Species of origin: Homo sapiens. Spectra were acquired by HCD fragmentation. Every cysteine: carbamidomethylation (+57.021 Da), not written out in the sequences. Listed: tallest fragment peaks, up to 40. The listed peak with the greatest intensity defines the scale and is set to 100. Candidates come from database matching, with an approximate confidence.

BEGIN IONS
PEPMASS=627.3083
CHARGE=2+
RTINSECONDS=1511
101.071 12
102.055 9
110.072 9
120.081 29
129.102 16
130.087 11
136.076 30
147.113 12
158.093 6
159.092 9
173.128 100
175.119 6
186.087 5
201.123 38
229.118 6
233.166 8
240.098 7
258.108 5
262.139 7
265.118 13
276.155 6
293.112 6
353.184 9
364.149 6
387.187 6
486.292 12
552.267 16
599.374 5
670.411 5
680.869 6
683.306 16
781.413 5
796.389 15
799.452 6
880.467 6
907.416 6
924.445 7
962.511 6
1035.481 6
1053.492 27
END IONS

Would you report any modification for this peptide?
Modifications to report: none.

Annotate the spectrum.
y1 at 147.11; y2 at 276.16; y4 at 552.27; y5 at 683.31; y6 at 796.39; y7 at 924.45; y8 at 1053.49; b2 at 201.12; y1-H2O at 129.10; y1-NH3 at 130.09; y3-H2O at 387.19; y7-NH3 at 907.42; y8-H2O at 1035.48; a2 at 173.13; internal VE at 229.12; internal EQ-H2O at 240.10; internal EQ at 258.11; Q immonium at 101.07; E immonium at 102.06; F immonium at 120.08

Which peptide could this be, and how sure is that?
TVEQLMFEEK
How sure: almost certain, 99%

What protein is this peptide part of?
Rab GTPase-binding effector protein 1 (RABEP1, Q15276), residues 792 to 801.

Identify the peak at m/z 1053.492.
It is y8 at m/z 1053.492: the last 8 residues (EQLMFEEK), charge 1+.